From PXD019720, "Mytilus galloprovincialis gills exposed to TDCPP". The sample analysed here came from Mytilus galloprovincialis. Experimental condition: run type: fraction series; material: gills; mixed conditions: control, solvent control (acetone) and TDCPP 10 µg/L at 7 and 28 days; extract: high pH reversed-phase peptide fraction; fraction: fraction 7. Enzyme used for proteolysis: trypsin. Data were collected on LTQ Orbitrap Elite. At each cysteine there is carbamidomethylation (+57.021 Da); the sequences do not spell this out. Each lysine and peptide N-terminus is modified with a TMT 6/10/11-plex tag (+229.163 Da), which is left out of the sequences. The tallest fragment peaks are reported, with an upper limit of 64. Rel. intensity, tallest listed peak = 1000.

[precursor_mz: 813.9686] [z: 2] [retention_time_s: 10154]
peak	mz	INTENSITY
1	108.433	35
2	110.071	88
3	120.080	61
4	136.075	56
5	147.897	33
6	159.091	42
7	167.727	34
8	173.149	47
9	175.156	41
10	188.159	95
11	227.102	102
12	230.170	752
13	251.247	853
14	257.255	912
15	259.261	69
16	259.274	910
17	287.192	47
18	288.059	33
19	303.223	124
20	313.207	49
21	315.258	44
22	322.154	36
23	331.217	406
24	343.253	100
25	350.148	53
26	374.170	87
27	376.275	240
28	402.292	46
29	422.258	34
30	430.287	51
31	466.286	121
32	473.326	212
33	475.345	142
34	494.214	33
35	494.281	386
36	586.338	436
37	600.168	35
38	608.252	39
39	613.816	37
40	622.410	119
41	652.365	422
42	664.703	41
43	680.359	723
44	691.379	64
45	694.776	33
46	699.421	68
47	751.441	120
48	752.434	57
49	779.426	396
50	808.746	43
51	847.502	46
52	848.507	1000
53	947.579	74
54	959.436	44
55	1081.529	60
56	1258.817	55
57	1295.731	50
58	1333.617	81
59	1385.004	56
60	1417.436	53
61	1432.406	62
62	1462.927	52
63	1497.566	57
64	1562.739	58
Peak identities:
376.275 y1
475.345 y2
622.410 y3
848.507 y5
947.579 y6
331.217 b1
494.281 b2
680.359 b3
779.426 b4
303.223 a1
466.286 a2
652.365 a3
227.102 int(PE)
322.154 int(YW-28)
350.148 int(YW)
374.170 int(PEF)
120.080 imm(F)
136.075 imm(Y)
159.091 imm(W)
230.170 intact tag
Match: TYWVPEFVK
Assignment confidence: very strong
Theoretical neutral mass: 1625.9223 Da; Explained intensity: 50%; Bonds covered: 7 of 8; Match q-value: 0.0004; Measured neutral mass: 1625.923 Da; Stretches of unproven order: P5-E6